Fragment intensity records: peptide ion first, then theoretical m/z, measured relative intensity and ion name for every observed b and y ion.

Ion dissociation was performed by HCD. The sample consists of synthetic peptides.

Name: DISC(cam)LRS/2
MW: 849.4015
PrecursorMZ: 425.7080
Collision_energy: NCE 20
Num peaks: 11
106.050 8 y(1)
229.118 242 b(2)
262.151 22 y(2)
311.652 99 y(5)++
316.150 29 b(3)
368.195 18 y(6)++
373.187 16 b(6)++
375.235 50 y(3)
535.266 97 y(4)
622.298 999 y(5)
745.366 29 b(6)

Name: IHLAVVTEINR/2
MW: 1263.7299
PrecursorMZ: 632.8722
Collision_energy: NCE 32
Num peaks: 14
175.119 85 y(1)
251.150 999 b(2)
289.162 17 y(2)
364.234 449 b(3)
402.246 64 y(3)
435.271 136 b(4)
531.289 32 y(4)
534.340 126 b(5)
576.330 318 y(10)++
632.336 744 y(5)
731.405 233 y(6)
830.473 266 y(7)
901.510 693 y(8)
1014.594 903 y(9)

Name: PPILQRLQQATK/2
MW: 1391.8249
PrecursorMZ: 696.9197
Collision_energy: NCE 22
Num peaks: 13
147.113 158 y(1)
248.160 139 y(2)
319.198 107 y(3)
421.281 134 b(4)
447.256 139 y(4)
573.343 270 b(10)++
623.867 734 b(11)++
648.393 399 y(11)++
688.399 999 y(6)
946.583 135 b(8)
1074.642 134 b(9)
1145.679 104 b(10)
1198.727 102 y(10)

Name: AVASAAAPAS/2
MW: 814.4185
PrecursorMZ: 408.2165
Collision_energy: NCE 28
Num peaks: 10
106.050 378 y(1)
171.113 575 b(2)
177.087 93 y(2)
242.150 113 b(3)
274.140 999 y(3)
329.182 123 b(4)
345.177 135 y(4)
400.219 113 b(5)
471.256 204 b(6)
542.293 278 b(7)

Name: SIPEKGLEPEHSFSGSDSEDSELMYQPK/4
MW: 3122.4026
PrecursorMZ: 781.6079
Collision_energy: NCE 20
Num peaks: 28
147.113 58 y(1)
201.123 230 b(2)
244.166 584 y(2)
372.224 196 y(3)
390.210 113 y(6)++
498.247 86 y(8)++
535.287 643 y(4)
609.312 85 b(11)++
666.328 999 y(5)
710.315 180 b(20)+++
726.362 74 b(13)++
769.878 76 b(14)++
779.412 852 y(6)
798.389 112 b(15)++
820.035 97 b(23)+++
841.905 80 b(16)++
899.418 217 b(17)++
908.455 248 y(7)
942.934 140 b(18)++
975.103 115 y(26)+++
995.487 141 y(8)
1007.455 339 b(19)++
1064.969 424 b(20)++
1108.485 189 b(21)++
1110.514 130 y(9)
1173.006 736 b(22)++
1229.548 147 b(23)++
1295.068 198 b(24)++

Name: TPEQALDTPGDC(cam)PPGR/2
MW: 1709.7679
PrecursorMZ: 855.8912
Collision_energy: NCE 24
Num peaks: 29
175.119 2 y(1)
199.108 14 b(2)
232.140 3 y(2)
328.150 17 b(3)
329.193 14 y(3)
426.246 66 y(4)
456.209 47 b(4)
478.716 3 y(9)++
527.246 73 b(5)
586.277 67 y(5)
640.330 49 b(6)
692.320 10 y(13)++
701.304 5 y(6)
755.357 81 b(7)
756.841 13 y(14)++
758.325 12 y(7)
805.367 41 y(15)++
855.378 236 y(8)
856.405 999 b(8)
956.425 106 y(9)
1071.452 115 y(10)
1125.506 28 b(11)
1184.536 92 y(11)
1255.574 62 y(12)
1285.536 28 b(12)
1382.589 3 b(13)
1383.632 15 y(13)
1512.675 12 y(14)
1536.663 4 b(15)

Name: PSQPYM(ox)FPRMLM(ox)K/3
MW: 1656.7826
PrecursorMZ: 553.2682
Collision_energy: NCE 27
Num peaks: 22
147.113 58 y(1)
185.092 103 b(2)
294.148 20 y(2)
313.151 94 b(3)
396.217 7 y(6)++
410.203 9 b(4)
469.751 10 y(7)++
538.273 12 y(4)
543.269 29 y(8)++
573.267 9 b(5)
624.801 59 y(9)++
626.286 17 b(10)++
673.327 999 y(10)++
682.828 23 b(11)++
720.302 8 b(6)
737.356 107 y(11)++
756.346 26 b(12)++
780.872 279 y(12)++
791.427 38 y(6)
938.495 17 y(7)
1085.530 12 y(8)
1345.646 29 y(10)

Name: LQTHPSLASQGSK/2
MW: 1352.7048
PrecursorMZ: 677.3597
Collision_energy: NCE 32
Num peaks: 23
147.113 67 y(1)
234.145 39 y(2)
242.150 129 b(2)
291.166 87 y(3)
343.198 60 b(3)
419.225 31 y(4)
437.735 27 y(9)++
480.257 148 b(4)
506.257 198 y(5)
506.265 198 y(10)++
556.788 80 y(11)++
577.294 68 y(6)
577.309 68 b(5)
620.818 36 y(12)++
690.378 39 y(7)
777.410 90 y(8)
777.425 90 b(7)
848.462 29 b(8)
874.463 999 y(9)
935.495 24 b(9)
1011.522 102 y(10)
1112.569 181 y(11)
1120.575 21 b(11)

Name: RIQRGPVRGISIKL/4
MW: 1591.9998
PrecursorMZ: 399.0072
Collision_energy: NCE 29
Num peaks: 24
132.102 196 y(1)
260.197 49 y(2)
270.192 19 b(2)
277.680 47 b(4)++
306.190 24 b(5)++
321.870 17 b(8)+++
340.877 17 b(9)+++
347.226 3 y(10)+++
378.572 24 b(10)+++
398.251 134 b(3)
399.259 672 y(11)+++
404.251 12 b(7)++
407.583 390 b(11)+++
445.277 230 b(12)+++
460.313 13 y(4)
479.640 5 y(13)+++
482.302 99 b(8)++
487.976 999 b(13)+++
491.824 8 y(9)++
520.335 11 y(10)++
567.354 9 b(10)++
610.870 32 b(11)++
611.374 13 b(5)
667.412 29 b(12)++

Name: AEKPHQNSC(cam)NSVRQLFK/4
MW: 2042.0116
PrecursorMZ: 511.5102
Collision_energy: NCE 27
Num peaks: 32
147.113 184 y(1)
201.087 212 b(2)
204.136 8 y(3)++
282.150 59 b(5)++
294.181 63 y(2)
329.182 13 b(3)
346.180 120 b(6)++
395.750 17 y(6)++
403.201 57 b(7)++
413.549 12 y(10)+++
418.516 8 b(11)+++
439.266 21 y(7)++
446.717 14 b(8)++
494.249 164 y(12)+++
539.935 161 y(13)+++
546.258 215 b(14)+++
563.294 212 b(5)
572.286 776 y(14)+++
576.303 80 y(9)++
583.754 24 b(10)++
583.953 249 b(15)+++
614.985 999 y(15)+++
619.819 202 y(10)++
632.976 66 b(16)+++
657.999 344 y(16)+++
676.841 338 y(11)++
691.425 14 y(5)
740.870 191 y(12)++
809.399 110 y(13)++
818.884 91 b(14)++
857.926 83 y(14)++
875.426 135 b(15)++